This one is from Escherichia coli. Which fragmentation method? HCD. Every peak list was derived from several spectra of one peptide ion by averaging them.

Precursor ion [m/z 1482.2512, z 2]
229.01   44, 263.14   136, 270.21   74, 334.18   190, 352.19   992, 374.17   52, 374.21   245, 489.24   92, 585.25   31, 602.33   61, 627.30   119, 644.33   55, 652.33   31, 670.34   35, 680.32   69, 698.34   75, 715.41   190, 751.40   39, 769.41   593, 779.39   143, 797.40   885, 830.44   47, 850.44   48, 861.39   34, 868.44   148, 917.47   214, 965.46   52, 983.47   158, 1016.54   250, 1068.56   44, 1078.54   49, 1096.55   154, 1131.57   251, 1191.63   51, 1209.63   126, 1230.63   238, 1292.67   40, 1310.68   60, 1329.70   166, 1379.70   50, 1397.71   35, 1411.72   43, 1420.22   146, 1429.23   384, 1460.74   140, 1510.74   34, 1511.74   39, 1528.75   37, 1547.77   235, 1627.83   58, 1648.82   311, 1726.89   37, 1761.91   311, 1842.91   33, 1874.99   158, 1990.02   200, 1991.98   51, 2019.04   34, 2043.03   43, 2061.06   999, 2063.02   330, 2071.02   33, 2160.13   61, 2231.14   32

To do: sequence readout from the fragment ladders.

The precursor at m/z 1482.2512, charge 2+, has a neutral mass of 2962.488 Da.

y ions in order from the C-terminus, measured from water plus a proton (19.018):
y? 374.21: +355.19 = a gap that this step does not resolve
y? 489.24: +115.03 = D
y? 602.33: +113.09 = L/I
y? 715.41: +113.08 = L/I
y? 830.44: +115.03 = D
y? 917.47: +87.03 = S
y? 1016.54: +99.07 = V
y? 1131.57: +115.03 = D
y? 1230.63: +99.06 = V
y? 1329.70: +99.07 = V
y? 1460.74: +131.04 = M
y? 1547.77: +87.03 = S
y? 1648.82: +101.05 = T
y? 1761.91: +113.09 = L/I
y? 1874.99: +113.08 = L/I
y? 1990.02: +115.03 = D
y? 2061.06: +71.04 = A
y? 2160.13: +99.07 = V
From the final y ion to the full peptide (MH+): 803.37 = a gap that this step does not resolve

These steps get as far as <gap 803.37>VADLLTSMVVDVSDLLD<gap 355.19>, leaving the gaps open. Leu and Ile weigh the same, so both are written L.

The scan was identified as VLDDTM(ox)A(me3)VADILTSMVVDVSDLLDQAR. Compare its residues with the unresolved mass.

The gap of 803.37 is VLDDTM(ox)A(me3), calculated 803.374.
The gap of 355.19 is QAR, calculated 355.197.
Peptide mass: 2962.488 Da (calculated).

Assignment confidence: 99%
Fragment matches: [(374.21, "y3"), (489.24, "y4"), (602.33, "y5"), (715.41, "y6"), (830.44, "y7"), (917.47, "y8"), (1016.54, "y9"), (1131.57, "y10"), (1230.63, "y11"), (1329.70, "y12"), (1460.74, "y13"), (1547.77, "y14"), (1648.82, "y15"), (1761.91, "y16"), (1874.99, "y17"), (1990.02, "y18"), (2061.06, "y19"), (2160.13, "y20"), (2043.03, "y19-18"), (627.30, "b6-64")]